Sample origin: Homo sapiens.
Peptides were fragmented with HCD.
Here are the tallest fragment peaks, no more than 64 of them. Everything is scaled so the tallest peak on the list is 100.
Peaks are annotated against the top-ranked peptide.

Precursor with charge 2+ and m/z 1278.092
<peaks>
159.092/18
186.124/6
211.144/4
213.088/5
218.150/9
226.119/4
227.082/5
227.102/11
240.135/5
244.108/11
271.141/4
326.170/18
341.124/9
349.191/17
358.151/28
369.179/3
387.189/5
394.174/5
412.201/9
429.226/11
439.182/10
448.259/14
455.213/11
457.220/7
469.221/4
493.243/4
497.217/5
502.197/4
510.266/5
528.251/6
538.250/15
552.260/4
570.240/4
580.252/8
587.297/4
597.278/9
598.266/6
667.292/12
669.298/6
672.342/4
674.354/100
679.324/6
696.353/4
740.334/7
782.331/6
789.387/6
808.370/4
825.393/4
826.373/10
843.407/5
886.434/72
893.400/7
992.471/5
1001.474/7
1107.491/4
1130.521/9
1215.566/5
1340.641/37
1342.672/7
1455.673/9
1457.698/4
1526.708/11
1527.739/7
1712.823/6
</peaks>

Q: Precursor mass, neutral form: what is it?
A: The value is 2554.169 Da, the product of (m/z − 1.00728) and 2.

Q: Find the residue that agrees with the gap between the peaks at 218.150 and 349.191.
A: They sit 131.041 apart, and that matches methionine (M) (residue mass 131.040).

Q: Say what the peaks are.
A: 218.150 is y2 +AK, 349.191 is y3 +M, 448.259 is y4 +V, 674.354 is y6 +PE, 789.387 is y7 +D, 886.434 is y8 +P, 1001.474 is y9 +D, 1340.641 is y12 +PIE, 1455.673 is y13 +D, 1526.708 is y14 +A, 244.108 is b2 +WG, 358.151 is b3 +N, 457.220 is b4 +V, 843.407 is b8, 341.124 is b3-NH3, 497.217 is b5-NH3, 597.278 is b6-H2O, 598.266 is b6-NH3, 696.353 is b7-H2O, 825.393 is b8-H2O, 826.373 is b8-NH3, 429.226 is a4, 211.144 is internal PI, 213.088 is internal DP, 227.102 is internal PE, 271.141 is internal GNV, 326.170 is internal DPI, 387.189 is internal GTVE, 439.182 is internal PDPE, 455.213 is internal DPIE, 502.197 is internal EWAD, 528.251 is internal PEVMA, 538.250 is internal PDPEV, 667.292 is internal PIEDPD, 159.092 is immonium W

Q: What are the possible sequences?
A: WGNVGTVEWADPIEDPDPEVMAK (secure)

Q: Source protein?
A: Heterogeneous nuclear ribonucleoprotein Q (SYNCRIP, O60506), residues 314 to 336.

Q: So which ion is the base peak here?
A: m/z 674.354 represents y6, namely the last 6 residues (PEVMAK), charge 1+.

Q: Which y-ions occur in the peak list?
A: y2, y3, y4, y6, y7, y8, y9, y12, y13 and y14.